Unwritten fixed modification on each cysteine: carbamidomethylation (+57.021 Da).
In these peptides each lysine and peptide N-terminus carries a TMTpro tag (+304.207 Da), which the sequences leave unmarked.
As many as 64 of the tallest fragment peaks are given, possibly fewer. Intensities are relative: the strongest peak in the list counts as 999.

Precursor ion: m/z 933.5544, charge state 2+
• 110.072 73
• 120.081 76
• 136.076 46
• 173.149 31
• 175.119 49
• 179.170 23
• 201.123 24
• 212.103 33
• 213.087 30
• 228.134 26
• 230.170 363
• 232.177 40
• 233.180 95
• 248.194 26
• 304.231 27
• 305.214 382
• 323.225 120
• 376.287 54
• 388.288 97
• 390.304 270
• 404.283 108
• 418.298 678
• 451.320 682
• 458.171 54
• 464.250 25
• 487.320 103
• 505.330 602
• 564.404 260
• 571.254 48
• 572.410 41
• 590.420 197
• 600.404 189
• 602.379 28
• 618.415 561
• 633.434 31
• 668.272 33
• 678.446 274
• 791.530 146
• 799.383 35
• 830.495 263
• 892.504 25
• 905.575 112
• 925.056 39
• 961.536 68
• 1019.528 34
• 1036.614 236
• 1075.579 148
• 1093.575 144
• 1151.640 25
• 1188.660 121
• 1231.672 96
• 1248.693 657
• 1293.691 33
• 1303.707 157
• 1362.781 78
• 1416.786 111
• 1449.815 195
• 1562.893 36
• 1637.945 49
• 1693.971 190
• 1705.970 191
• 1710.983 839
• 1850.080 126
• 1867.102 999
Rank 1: ISLPDMNLNLK
Match confidence: very strong
Runners-up: none
PTMs: only the fixed ones | Calculated mass: 1865.0942 Da | Mass error: +0.1 ppm | Cleavages seen: 10 of 10 | Source protein: LOW QUALITY PROTEIN: neuroblast differentiation-associated protein AHNAK-like (LOC103063636, A0A9F5N5L0) | Protein positions: 2850-2860 | Measured neutral mass: 1865.094 Da | Residues whose order the peaks leave open: none
Peak identities: 201.123 int SL; 213.087 int PD; 228.134 int NL; 305.214 whole tag; 390.304 a_1; 418.298 b_1; 451.320 y_1; 458.171 int PDMN; 487.320 b_2-H2O; 505.330 b_2; 564.404 y_2; 571.254 int PDMNL; 590.420 a_3; 600.404 b_3-H2O; 618.415 b_3; 678.446 y_3; 791.530 y_4; 830.495 b_5; 905.575 y_5; 961.536 b_6; 1036.614 y_6; 1075.579 b_7; 1151.640 y_7; 1188.660 b_8; 1231.672 y_8-NH3; 1248.693 y_8

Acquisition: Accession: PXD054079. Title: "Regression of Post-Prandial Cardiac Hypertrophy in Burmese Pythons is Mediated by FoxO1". Sampled organism(s): Python bivittatus. The sample: material: heart ventricle tissue; mixed: pooled feeding timepoints (TMT multiplex). Proteins were digested with trypsin. The instrument in this experiment was Q Exactive HF-X. These are deconvoluted peaks, so an ion of higher charge, the precursor included, can appear at its 1+ m/z.